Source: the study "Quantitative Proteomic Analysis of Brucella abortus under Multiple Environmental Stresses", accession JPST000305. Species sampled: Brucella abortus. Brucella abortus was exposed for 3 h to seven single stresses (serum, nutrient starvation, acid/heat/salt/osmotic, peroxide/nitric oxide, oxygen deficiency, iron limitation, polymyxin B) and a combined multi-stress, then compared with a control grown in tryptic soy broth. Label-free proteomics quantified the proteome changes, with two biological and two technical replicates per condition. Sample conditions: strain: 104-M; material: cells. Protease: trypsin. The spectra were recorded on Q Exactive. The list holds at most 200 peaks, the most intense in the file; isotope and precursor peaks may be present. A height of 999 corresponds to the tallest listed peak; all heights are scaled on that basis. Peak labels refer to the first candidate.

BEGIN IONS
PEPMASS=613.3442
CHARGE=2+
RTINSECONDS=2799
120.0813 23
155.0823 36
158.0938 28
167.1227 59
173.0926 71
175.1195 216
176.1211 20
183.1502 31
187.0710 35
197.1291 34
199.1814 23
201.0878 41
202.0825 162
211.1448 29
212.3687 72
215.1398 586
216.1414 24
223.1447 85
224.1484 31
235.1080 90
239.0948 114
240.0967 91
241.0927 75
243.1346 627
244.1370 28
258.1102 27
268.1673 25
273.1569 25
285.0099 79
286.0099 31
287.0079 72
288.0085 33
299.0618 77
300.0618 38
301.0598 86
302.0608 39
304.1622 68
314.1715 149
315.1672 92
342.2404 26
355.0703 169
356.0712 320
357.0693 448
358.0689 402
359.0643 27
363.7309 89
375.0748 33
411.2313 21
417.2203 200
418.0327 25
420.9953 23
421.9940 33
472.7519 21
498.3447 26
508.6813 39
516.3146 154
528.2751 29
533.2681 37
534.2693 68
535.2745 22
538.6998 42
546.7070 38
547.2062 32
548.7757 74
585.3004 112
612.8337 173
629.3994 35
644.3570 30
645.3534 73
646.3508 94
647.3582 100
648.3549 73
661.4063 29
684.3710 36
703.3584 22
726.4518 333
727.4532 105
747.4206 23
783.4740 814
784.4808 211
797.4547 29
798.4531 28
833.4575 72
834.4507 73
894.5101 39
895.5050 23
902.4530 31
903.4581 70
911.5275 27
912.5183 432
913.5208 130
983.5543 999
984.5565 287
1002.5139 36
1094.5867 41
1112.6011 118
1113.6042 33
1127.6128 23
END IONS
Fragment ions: 175.1195 y1 +R, 304.1622 y2 +E, 516.3146 y4 +VI, 629.3994 y5 +L, 726.4518 y6 +P, 363.7309 y6++, 783.4740 y7 +G, 912.5183 y8 +E, 983.5543 y9 +A, 1112.6011 y10 +E, 243.1346 b2 +LE, 314.1715 b3 +A, 158.0938 y1-NH3, 894.5101 y8-H2O, 1094.5867 y10-H2O, 215.1398 a2, 155.0823 GP internal, 173.0926 EA-CO internal, 183.1502 PL-CO internal, 187.0710 EG internal, 201.0878 EA internal, 211.1448 PL internal, 240.0967 AEG-H2O internal, 258.1102 AEG internal, 268.1673 GPL internal, 176.1211 y1 isotope, 216.1414 a2 isotope, 244.1370 b2 isotope, 727.4532 y6 isotope, 784.4808 y7 isotope, 913.5208 y8 isotope, 984.5565 y9 isotope, 1113.6042 y10 isotope
Candidate peptides: {"LEAEGPLVIER": 0.99}
Molecular formula: C54H92N14O18
Theoretical neutral mass: 1224.6714 Da
Mass error: +2.0 ppm
Explained intensity: 56%
Cleavages seen: 9 of 10
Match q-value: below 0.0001
Source protein: Aminotransferase, class III (BruAb1_0186, Q57FI7)
Location: 26-36